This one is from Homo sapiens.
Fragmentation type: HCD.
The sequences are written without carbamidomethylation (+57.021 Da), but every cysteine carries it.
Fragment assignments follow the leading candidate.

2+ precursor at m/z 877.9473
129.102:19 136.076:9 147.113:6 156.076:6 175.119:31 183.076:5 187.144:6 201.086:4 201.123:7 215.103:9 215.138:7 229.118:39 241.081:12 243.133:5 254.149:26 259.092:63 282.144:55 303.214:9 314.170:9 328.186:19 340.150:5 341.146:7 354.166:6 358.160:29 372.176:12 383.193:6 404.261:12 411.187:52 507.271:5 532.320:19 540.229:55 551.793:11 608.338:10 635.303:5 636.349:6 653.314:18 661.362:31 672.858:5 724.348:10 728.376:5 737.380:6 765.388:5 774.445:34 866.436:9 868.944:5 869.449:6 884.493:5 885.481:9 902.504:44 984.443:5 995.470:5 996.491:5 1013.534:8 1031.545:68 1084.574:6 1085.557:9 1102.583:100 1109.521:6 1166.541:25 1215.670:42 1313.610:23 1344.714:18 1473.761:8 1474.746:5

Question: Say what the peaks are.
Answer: 175.119 y(1) +R | 303.214 y(2) +K | 404.261 y(3) +T | 532.320 y(4) +Q | 661.362 y(5) +E | 774.445 y(6) +L | 902.504 y(7) +Q | 1031.545 y(8) +E | 1102.583 y(9) +A | 551.793 y(9)++ | 1215.670 y(10) +L | 608.338 y(10)++ | 1344.714 y(11) +E | 672.858 y(11)++ | 1473.761 y(12) +E | 737.380 y(12)++ | 183.076 b(2) +[Gln->pyro-Glu]-QA | 282.144 b(3) +V | 411.187 b(4) +E | 540.229 b(5) +E | 653.314 b(6) +L | 724.348 b(7) +A | 884.493 y(7)-H2O | 885.481 y(7)-NH3 | 1013.534 y(8)-H2O | 507.271 y(8)-H2O++ | 1084.574 y(9)-H2O | 1085.557 y(9)-NH3 | 728.376 y(12)-H2O++ | 635.303 b(6)-H2O | 254.149 a(3) | 383.193 a(4) | 868.944 precursor-H2O++ | 201.086 internal AE | 201.123 internal VE-CO | 215.138 internal EL-CO | 229.118 internal VE | 241.081 internal EE-H2O | 243.133 internal EL | 259.092 internal EE | 314.170 internal ELA | 340.150 internal VEE-H2O | 354.166 internal EEL-H2O | 358.160 internal VEE | 372.176 internal EEL | 869.449 precursor-H2O++ isotope

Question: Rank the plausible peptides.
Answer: [Gln->pyro-Glu]-QAVEELAEQLEQTKR
Probability correct: 99%

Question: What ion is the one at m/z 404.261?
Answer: The peak at m/z 404.261 belongs to y(3), i.e. the last 3 residues (TKR), charge 1+.

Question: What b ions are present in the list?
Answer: b2, b3, b4, b5, b6 and b7.

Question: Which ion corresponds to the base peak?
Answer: The peak at m/z 1102.583 is the ion y(9), which here means the last 9 residues (AEQLEQTKR), charge 1+.

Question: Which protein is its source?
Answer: Myosin-9 (MYH9, P35579), residues 1196 to 1210.